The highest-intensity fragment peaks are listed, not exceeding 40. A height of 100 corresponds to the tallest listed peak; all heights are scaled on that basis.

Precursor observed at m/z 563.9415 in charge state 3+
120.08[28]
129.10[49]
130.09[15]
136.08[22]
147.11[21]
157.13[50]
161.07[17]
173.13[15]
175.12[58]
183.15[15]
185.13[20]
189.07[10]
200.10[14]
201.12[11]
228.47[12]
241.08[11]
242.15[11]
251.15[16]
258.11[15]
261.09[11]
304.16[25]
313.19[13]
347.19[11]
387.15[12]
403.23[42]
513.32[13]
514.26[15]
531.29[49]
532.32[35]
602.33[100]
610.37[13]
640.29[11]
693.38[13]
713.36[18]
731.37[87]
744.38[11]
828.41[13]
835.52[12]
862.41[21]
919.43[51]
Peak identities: 175.12 is y1, 304.16 is y2, 403.23 is y3, 531.29 is y4, 602.33 is y5, 731.37 is y6, 862.41 is y7, 919.43 is y8, 185.13 is b2, 313.19 is b3, 828.41 is b8, 514.26 is y4-NH3, 713.36 is y6-H2O, 640.29 is b6-H2O, 157.13 is a2, 161.07 is internal GM-CO, 173.13 is internal SL-CO, 189.07 is internal GM, 200.10 is internal AQ, 201.12 is internal SL, 242.15 is internal LQ, 258.11 is internal QE, 261.09 is internal ME, 387.15 is internal QEE
Potential peptides:
* ALQEESLGMEAQVER (prob. 99%)
Modifications: none
Formula: C69H116N20O27S
Precursor error: -0.8 ppm
Intensity explained: 70%
Bond coverage: 10 of 14
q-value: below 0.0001
Protein: Kinesin-like protein KIF18B (KIF18B, Q86Y91)
Protein positions: 426-440
Protein's organism: Homo sapiens

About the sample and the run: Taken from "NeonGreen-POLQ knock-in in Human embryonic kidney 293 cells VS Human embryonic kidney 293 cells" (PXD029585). The sample originates from Homo sapiens. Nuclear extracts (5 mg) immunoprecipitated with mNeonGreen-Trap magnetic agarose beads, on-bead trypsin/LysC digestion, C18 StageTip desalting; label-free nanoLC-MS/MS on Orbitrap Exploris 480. Sample details: strain: HEK-293T; material: nuclear extract; extract: mNeonGreen-Trap immunoprecipitation. The digest was prepared with trypsin. Precursors were fragmented using HCD; instrument: Orbitrap Exploris 480.